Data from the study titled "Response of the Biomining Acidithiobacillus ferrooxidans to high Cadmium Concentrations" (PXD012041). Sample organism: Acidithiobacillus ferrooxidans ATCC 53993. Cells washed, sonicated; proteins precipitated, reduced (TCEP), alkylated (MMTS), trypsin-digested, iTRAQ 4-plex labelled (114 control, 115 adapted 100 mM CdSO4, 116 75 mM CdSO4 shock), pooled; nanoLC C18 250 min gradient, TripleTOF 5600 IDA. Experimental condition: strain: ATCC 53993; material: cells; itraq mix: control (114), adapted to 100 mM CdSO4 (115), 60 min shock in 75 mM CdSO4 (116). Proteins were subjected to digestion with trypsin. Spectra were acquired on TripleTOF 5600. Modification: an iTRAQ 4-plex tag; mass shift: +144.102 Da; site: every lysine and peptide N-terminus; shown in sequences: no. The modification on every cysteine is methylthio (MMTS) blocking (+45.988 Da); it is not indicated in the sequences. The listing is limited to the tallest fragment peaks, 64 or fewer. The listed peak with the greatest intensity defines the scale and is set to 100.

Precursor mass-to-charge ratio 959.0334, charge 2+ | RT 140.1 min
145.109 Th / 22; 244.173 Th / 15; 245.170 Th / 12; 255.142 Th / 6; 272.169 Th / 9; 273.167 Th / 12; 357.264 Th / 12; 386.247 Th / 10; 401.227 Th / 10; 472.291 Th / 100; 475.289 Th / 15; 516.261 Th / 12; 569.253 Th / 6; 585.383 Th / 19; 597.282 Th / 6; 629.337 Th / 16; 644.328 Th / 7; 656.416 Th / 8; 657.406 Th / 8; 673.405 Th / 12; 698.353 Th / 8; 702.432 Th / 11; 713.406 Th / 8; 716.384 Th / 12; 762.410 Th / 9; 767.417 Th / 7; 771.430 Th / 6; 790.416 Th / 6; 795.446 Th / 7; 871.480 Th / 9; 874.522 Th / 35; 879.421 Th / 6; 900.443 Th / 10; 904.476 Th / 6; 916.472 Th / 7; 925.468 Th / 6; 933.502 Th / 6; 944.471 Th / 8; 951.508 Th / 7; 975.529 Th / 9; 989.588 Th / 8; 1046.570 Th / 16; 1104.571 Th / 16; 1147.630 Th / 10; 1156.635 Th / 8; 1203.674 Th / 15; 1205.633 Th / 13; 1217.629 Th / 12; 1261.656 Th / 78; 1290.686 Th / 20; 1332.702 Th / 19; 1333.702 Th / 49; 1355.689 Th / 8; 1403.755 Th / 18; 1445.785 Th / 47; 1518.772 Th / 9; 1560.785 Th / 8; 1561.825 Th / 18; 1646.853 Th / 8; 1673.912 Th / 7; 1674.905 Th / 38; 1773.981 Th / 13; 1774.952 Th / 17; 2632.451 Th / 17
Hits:
#1 VLDLAGGTGDLAAAIYPR 99%
Mods: only the fixed ones | Calculated mass: 1916.0489 Da | Explained intensity: 43% | Protein match: Ubiquinone/menaquinone biosynthesis C-methyltransferase UbiE (ubiE, A0A2W1KLH6) | Residues: 76-93 | Organism: Acidithiobacillus ferrooxidans | Measured neutral mass: 1916.052 Da
Identified fragments: 272.169 [y2+], 874.522 [y8+], 1046.570 [y10+], 1147.630 [y11+], 1261.656 [y13+], 1332.702 [y14+], 1445.785 [y15+], 1560.785 [y16+], 1673.912 [y17+], 244.173 [b1+], 357.264 [b2+], 472.291 [b3+], 585.383 [b4+], 656.416 [b5+], 1156.635 [b11+], 255.142 [y2-NH3+], 145.109 [whole tag]